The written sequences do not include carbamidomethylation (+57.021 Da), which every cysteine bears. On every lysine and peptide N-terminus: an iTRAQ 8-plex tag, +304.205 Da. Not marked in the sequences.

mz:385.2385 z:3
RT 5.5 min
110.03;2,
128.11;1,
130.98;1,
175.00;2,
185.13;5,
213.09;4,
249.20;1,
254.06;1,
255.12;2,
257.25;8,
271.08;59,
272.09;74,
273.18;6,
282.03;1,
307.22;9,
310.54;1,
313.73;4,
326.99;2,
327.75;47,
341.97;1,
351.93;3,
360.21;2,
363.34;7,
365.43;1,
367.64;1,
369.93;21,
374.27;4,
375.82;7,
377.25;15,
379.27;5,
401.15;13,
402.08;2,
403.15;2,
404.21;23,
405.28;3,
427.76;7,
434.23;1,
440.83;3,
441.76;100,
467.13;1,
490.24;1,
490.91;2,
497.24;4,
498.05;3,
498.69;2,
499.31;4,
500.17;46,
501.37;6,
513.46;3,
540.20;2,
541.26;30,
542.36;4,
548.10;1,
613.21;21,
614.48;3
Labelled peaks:
ion	m/z
b5^2	441.76
y2	272.09
b2^2	271.08
b3^2	327.75
y4	500.17
b2	541.26
b1	404.21
y5	613.21
b4^2	377.25
y3	401.15
y5^2	307.22
y6^2	375.82
b2 isotope	542.36
b1 isotope	405.28
y3 isotope	402.08
immonium H	110.03
Best match: VHLVEPR
Confidence: almost certain
Chemical formula: C45[13C]7H88N15[15N]O13; Share of listed intensity explained: 78%; Cleavage: one end was not made by the enzyme; Order not fixed by the main ion series: P6-R7

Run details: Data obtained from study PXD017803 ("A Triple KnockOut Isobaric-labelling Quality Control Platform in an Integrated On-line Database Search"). Organism of origin: Saccharomyces cerevisiae. enzyme=trypsin. Fragmentation: CID. Low-resolution MS/MS; allow 0.5 m/z on fragment masses.